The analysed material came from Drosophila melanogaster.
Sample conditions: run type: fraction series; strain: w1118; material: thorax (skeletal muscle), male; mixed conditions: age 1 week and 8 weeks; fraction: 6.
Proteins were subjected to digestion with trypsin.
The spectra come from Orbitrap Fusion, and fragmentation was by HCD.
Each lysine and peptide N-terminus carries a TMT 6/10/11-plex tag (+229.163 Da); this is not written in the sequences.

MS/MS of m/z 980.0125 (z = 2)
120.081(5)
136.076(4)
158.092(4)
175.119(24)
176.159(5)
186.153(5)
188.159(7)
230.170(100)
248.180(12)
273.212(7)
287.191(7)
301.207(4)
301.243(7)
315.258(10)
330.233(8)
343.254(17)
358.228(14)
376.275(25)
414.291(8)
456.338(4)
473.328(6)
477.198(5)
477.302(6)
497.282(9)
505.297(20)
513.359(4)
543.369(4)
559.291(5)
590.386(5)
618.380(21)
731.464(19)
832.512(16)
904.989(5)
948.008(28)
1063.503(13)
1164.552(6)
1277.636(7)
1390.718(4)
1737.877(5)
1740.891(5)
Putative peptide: GAFLLTPSYELSM(ox)ER, probability 99%
Mods: oxidation on M13
Formula: C85[13C]4H140N19[15N]O27S
Calculated monoisotopic mass: 1958.0022 Da
Precursor mass error: +4.2 ppm
Precursor neutral mass: 1958.010 Da
Residues whose order the peaks leave open: P7-E14
Peak labels: 230.170 (tag ion), 948.008 (p-CH4SO 2+), 175.119 (y1), 618.380 (b4), 505.297 (b3), 731.464 (b5), 832.512 (b6), 358.228 (b2), 1063.503 (y9-CH4SO), 330.233 (a2), 287.191 (b1), 1277.636 (y11-CH4SO), 1164.552 (y10-CH4SO), 477.302 (a3), 120.081 (Imm-F), 590.386 (a4), 477.198 (int PSYE), 136.076 (Imm-Y), 158.092 (y1-NH3), 1390.718 (y12-CH4SO)